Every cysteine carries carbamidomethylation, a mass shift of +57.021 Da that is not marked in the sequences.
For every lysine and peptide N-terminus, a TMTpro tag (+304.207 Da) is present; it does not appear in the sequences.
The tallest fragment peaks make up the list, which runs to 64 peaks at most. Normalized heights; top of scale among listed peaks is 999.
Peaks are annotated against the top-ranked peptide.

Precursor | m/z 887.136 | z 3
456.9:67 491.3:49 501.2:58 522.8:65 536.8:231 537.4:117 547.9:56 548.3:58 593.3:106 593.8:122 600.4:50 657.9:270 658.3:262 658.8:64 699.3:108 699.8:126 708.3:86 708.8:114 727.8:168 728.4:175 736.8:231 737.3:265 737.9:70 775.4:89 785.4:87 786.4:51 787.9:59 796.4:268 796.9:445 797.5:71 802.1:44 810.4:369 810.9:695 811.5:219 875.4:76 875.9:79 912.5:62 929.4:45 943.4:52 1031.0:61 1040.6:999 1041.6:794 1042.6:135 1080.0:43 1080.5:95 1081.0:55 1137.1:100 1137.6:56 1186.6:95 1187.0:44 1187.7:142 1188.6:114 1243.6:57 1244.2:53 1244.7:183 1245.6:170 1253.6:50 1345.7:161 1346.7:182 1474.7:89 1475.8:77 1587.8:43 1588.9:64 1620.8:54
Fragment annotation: b6++ (456.9), y4 (501.2), b7++ (536.8), b8++ (593.3), y5 (600.4), b9++ (657.9), b10++ (708.8), b11-H2O++ (727.8), y6 (728.4), b11++ (737.3), b5 (775.4), y7 (785.4), y7 isotope (786.4), b12++ (810.9), b6 (912.5), b17++ (1031.0), y10 (1040.6), y10 isotope (1041.6), b18++ (1080.5), b19++ (1137.1), b20++ (1186.6), y11 (1187.7), y11 isotope (1188.6), y12 (1244.7), y12 isotope (1245.6), y13 (1345.7), y14 (1474.7), y14 isotope (1475.8), y15 (1587.8)
Likeliest peptide: VLSNGHCLETGFPSAGQVIVNR
How sure: firm, 99%
Modified residues: only the fixed ones; Calculated monoisotopic mass: 2658.3873 Da; Bond coverage: 14 of 21; Protein: Serine protease (KY5_7358c, A0A291QLI5); Residues: 83-104; Organism: Streptomyces formicae; Observed mass: 2658.386 Da; Order not fixed by the main ion series: V1-G5, P13-A15, N21-R22

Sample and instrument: The sample was taken from Streptomyces formicae. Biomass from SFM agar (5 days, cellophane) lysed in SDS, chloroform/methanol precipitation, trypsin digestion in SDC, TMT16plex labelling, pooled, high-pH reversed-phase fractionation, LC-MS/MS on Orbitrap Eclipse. Sample conditions: material: whole-cell biomass; medium: SFM agar; time: 5 days growth. Proteolysis: trypsin. How were the spectra acquired? On Orbitrap Eclipse, using CID. Fragment m/z values are accurate only to about 0.5.